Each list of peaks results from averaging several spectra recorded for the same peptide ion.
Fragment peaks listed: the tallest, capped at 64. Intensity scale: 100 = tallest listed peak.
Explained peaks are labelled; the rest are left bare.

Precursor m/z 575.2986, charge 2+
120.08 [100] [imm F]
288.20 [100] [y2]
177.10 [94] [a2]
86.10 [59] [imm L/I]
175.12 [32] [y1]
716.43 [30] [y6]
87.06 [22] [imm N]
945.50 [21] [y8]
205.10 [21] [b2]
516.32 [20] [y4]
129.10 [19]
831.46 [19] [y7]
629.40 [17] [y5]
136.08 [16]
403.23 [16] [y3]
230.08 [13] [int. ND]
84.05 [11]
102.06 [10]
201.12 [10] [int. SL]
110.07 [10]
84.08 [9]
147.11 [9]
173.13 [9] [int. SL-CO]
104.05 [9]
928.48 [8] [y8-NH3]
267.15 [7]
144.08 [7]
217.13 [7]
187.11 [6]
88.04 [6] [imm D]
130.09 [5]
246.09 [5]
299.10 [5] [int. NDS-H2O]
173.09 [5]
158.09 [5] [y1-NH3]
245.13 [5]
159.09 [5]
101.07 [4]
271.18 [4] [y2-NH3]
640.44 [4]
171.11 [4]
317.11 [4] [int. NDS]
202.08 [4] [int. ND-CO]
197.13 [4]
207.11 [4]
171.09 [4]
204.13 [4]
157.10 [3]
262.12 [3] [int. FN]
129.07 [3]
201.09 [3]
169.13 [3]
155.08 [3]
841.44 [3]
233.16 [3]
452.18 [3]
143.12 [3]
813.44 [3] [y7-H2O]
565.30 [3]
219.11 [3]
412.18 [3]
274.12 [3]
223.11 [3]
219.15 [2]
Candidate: GFNDSLLDIR
Confidence: very strong, 99%
Modified residues: none
Bond coverage: 8 of 9
From protein: D-tagatose-1,6-bisphosphate aldolase subunit GatZ (gatZ, P0C8J8)
Residues: 333-342
Organism: Escherichia coli
Order taken from the database: G1-F2

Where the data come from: The sample material stems from Escherichia coli. Fragmented using HCD.